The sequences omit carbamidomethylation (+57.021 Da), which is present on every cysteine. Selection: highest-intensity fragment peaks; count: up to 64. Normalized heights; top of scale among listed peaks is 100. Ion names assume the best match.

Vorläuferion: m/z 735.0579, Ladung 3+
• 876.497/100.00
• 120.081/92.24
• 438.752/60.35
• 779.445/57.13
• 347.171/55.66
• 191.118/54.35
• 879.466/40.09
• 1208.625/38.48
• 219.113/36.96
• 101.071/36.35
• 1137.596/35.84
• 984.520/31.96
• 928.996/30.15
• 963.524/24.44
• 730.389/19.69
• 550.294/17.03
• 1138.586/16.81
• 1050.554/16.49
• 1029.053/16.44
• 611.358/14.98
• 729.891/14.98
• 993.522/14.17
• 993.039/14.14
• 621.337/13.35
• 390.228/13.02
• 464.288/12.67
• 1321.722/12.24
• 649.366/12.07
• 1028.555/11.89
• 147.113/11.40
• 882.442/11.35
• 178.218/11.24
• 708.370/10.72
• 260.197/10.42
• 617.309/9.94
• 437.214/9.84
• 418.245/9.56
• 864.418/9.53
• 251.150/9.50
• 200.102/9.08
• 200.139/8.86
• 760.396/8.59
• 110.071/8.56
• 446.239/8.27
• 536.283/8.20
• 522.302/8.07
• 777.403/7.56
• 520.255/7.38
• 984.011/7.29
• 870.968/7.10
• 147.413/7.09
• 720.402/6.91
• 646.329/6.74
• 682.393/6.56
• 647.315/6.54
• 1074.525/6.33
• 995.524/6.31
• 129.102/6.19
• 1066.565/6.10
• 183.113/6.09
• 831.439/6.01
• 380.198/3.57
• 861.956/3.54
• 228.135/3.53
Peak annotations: immonium Q 101.071, immonium H 110.071, immonium F 120.081, y1-H2O+ 129.102, y1+ 147.113, a2+ 191.118, internal AQ 200.102, internal QV-CO 200.139, b2+ 219.113, internal QV 228.135, internal HL 251.150, y2+ 260.197, b3+ 347.171, internal LEH 380.198, y7++ 390.228, a4+ 418.245, internal GLEH 437.214, y8++ 438.752, b4+ 446.239, y4+ 464.288, internal PAFGF 520.255, y5+ 611.358, internal PPAFGF 617.309, y6+ 682.393, y14++ 729.891, y14++ M+1 730.389, y7+ 779.445, y8+ 876.497, y17++ 879.466, b8+ 882.442, y18++ 928.996, y9+ 963.524, y19-H2O++ 984.011, y19-NH3++ 984.520, y19++ 993.039, b9+ 995.524, y20++ 1028.555, y20++ M+1 1029.053, y10+ 1050.554, b10+ 1066.565, y11+ 1137.596, y11+ M+1 1138.586, y12+ 1208.625, y13+ 1321.722
Ranked matches:
1. FAQVGLEHLASSSPPAFGFLK: 0.99
Precursor error: +2.1 ppm; Backbone bonds with an ion: 17 of 20; Observed mass: 2202.152 Da; Peptide ends: one end was not made by the enzyme; Order taken from the database: G5-E7, G18-F19

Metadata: Sample details: run type: standard; material: synthetic tryptic peptide pool. The mass spectrometer used was Orbitrap Fusion ETD, with HCD as the fragmentation method. Origin: chemical peptide synthesis.